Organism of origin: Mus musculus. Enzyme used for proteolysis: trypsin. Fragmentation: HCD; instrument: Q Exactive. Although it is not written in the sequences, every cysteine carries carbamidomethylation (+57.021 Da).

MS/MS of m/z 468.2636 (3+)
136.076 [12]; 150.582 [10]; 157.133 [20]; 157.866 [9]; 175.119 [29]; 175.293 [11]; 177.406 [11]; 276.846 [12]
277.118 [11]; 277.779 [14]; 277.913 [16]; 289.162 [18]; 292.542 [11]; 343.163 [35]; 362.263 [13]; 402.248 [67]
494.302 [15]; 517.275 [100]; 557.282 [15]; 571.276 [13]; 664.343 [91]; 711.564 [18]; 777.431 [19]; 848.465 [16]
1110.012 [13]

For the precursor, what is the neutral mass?
1401.769 Da, obtained as 3 × (m/z − 1.00728).

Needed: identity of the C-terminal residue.
Arginine, symbol R.

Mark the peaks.
175.119,y1 +R
289.162,y2 +N
402.248,y3 +I
517.275,y4 +D
664.343,y5 +F
777.431,y6 +I
848.465,y7 +A
343.163,b3 +LDN

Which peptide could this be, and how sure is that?
LDNLVAIFDINR (confident, 99%)